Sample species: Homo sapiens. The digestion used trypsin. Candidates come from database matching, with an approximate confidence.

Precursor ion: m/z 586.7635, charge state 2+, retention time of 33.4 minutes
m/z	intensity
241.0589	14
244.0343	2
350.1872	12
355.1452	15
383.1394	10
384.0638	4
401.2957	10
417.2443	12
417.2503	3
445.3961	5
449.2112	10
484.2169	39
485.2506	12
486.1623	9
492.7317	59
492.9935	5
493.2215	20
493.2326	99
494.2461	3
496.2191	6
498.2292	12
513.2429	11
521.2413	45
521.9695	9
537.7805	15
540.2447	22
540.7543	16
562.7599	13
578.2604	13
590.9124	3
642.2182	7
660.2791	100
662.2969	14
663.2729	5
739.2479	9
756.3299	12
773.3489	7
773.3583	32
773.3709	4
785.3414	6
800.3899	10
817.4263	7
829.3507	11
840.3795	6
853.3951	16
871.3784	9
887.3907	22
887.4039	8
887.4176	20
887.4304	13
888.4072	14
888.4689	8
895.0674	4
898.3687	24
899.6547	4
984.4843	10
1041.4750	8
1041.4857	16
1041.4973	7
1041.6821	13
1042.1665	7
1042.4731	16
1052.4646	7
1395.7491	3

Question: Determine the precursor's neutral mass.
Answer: Neutral mass = 2 × (m/z − 1.00728) = 1171.512 Da.

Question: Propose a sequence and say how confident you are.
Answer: MGPNIY(+79.97)ELR, 0.99

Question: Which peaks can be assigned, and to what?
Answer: 383.14 [b4-17]; 417.24 [y3]; 484.22 [y7-17(2+)]; 485.25 [a5]; 486.16 [int. IY(+79.97)E]; 492.73 [y7(2+)]; 496.22 [b5-17]; 513.24 [b5]; 521.24 [y8(2+)]; 537.78 [precursor-98(2+)]; 660.28 [y4]; 739.25 [b6-17]; 756.33 [y5-17]; 773.36 [y5]; 887.40 [y6]; 1041.48 [y8]

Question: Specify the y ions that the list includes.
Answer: y3, y4, y5, y6, y7 and y8.